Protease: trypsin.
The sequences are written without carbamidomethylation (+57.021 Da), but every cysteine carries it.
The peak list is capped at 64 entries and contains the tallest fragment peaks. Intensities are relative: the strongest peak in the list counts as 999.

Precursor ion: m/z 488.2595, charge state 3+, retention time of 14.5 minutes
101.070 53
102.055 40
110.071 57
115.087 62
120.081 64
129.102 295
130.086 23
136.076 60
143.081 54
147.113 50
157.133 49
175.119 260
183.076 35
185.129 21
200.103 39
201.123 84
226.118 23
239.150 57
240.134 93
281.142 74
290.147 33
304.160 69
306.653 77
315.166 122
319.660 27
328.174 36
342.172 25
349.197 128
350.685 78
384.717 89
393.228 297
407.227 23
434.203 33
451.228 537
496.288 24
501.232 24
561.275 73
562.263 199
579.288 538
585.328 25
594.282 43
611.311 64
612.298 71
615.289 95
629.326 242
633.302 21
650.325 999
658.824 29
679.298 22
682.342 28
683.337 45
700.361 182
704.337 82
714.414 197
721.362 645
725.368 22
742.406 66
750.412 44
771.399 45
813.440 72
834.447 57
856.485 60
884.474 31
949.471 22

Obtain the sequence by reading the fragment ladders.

Neutral precursor mass: 1461.757 Da, from m/z 488.2595 at charge 3+.

Series: y; read from: C-terminus; start: water plus a proton (19.018):
y1 175.119: +156.101 = R
y2 304.160: +129.041 = E
y3 451.228: +147.068 = F
y4 579.288: +128.060 = Q
y5 650.325: +71.037 = A
y6 721.362: +71.037 = A
y7 834.447: +113.085 = L/I
y8 949.471: +115.024 = D
Step from the final y ion to the whole peptide (MH+): 513.29 = an unread stretch

Series: b; read from: N-terminus; start: a proton (1.007):
b? 629.326: +628.319 = an unread stretch
b? 742.406: +113.080 = L/I
b? 813.440: +71.034 = A
b? 884.474: +71.034 = A

Partial sequence: [513.29 Da]DLAAQFER. I and L are not distinguished.

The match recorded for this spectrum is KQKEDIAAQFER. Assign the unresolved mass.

KQKE weighs 513.291, for the gap of 513.29.
Calculated mass 1461.758 Da; observed 1461.757 Da.

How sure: 0.99
Matched peaks: {"650.325": "y5", "721.362": "y6", "579.288": "y4", "451.228": "y3", "175.119": "y1", "629.326": "b5", "562.263": "y4-NH3", "714.414": "a6", "315.166": "b5^2", "240.134": "b2-NH3", "704.337": "y6-NH3", "306.653": "b5-NH3^2", "281.142": "y4-H2O^2", "561.275": "y4-H2O", "813.440": "b7", "612.298": "b5-NH3", "304.160": "y2", "742.406": "b6", "120.081": "b2-H2O^2", "611.311": "b5-H2O", "115.087": "internal AA-CO", "856.485": "a8", "834.447": "y7", "239.150": "b2-H2O", "143.081": "internal AA", "101.070": "imm(Q)", "157.133": "internal IA-CO", "102.055": "imm(E)", "200.103": "internal AQ", "434.203": "y3-NH3", "290.147": "y4^2", "884.474": "b8", "658.824": "y11-H2O^2", "501.232": "internal QKED", "496.288": "b4-H2O", "226.118": "y3^2", "407.227": "b7^2", "949.471": "y8", "185.129": "internal IA", "633.302": "y5-NH3"}